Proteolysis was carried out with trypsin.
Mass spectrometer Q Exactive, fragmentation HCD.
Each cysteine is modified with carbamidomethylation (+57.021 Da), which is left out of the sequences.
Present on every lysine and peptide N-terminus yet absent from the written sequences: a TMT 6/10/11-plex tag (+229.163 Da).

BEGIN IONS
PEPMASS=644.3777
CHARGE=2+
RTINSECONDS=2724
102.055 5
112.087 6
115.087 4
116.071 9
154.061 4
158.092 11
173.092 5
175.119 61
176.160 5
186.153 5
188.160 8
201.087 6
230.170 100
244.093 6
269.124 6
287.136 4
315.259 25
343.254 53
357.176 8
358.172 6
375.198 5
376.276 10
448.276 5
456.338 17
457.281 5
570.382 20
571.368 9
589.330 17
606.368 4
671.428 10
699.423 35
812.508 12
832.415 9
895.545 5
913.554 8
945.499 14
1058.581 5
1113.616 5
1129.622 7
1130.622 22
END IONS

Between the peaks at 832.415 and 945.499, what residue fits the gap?
The spacing of 113.084 matches leucine or isoleucine (L/I), whose residue mass is 113.084.

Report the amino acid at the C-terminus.
Arginine, i.e. R.

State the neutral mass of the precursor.
With 1.00728 as the proton mass, (m/z − 1.00728) × 2 = 1286.741 Da.

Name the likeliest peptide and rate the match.
LINELTAQ[+0.9840]R [almost certain, 99%]

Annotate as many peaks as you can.
cleaved tag	230.17
y1	175.12
b1	343.25
b4	699.42
a1	315.26
b3	570.38
b2	456.34
y5	589.33
y8	945.50
b5	812.51
y1-NH3	158.09
a4	671.43
y7	832.42
internal-INE	357.18
b6	913.55
internal-AQ[+0.9840]	201.09
imm. R-NH3	112.09
internal-NE	244.09
y3-NH3	358.17
imm. E	102.06
y3	375.20
internal-TA	173.09
b6-H2O	895.55
y2-NH3	287.14

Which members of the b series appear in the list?
b1, b2, b3, b4, b5 and b6.

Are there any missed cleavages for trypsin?
Zero.

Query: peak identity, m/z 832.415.
That peak, m/z 832.415, is y7: the last 7 residues (NELTAQR), charge 1+.

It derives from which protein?
Myosin-1 (Myh1, Q5SX40), residues 1276 to 1284 (shared; other genes: 1).